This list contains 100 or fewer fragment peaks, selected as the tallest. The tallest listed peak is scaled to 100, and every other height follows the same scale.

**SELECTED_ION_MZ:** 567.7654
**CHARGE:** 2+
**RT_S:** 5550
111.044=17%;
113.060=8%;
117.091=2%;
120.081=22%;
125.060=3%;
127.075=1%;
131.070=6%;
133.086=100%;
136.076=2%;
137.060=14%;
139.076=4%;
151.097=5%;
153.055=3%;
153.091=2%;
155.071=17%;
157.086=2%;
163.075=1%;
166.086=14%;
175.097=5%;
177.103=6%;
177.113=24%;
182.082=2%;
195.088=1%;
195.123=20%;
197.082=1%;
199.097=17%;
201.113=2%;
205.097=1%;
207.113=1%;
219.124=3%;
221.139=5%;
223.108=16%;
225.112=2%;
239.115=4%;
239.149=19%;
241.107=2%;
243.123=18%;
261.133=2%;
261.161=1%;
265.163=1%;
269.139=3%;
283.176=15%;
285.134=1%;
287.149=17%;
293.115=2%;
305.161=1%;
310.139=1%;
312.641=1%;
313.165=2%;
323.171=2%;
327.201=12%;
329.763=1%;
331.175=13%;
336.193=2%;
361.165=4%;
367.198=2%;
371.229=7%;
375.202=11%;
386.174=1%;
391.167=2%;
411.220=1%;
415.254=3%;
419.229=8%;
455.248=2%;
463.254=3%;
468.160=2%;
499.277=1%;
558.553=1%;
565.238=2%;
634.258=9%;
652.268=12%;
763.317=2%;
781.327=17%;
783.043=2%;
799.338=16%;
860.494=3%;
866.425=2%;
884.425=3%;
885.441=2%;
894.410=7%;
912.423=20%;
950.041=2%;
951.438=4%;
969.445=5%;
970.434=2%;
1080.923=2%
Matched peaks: 166.086 = y1 | 223.108 = y2 | 336.193 = y3 | 239.115 = b2 | 565.238 = b5 | 652.268 = b6 | 799.338 = b7 | 912.423 = b8 | 969.445 = b9 | 205.097 = y2-18 | 634.258 = b6-18 | 781.327 = b7-18 | 391.167 = b7-18(2+) | 894.410 = b8-18 | 951.438 = b9-18 | 884.425 = a8 | 120.081 = immonium F
Assignment: HTPDNSFLGF
Posterior probability: 99%
PTMs: none
Theoretical neutral mass: 1133.5142 Da
Precursor error: +1.8 ppm
Matched intensity: 26%
Backbone bonds with an ion: 6 of 9
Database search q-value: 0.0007
Protein match: Alpha-1,6-mannosylglycoprotein 6-beta-N-acetylglucosaminyltransferase A (MGAT5, Q09328)
Observed mass: 1133.516 Da
Order not fixed by the main ion series: H1-T2, P3-N5

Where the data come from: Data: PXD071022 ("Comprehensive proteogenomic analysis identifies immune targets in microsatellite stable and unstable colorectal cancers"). Organism of origin: Homo sapiens. The peptides were measured without protease digestion. Instrument: Orbitrap Ascend.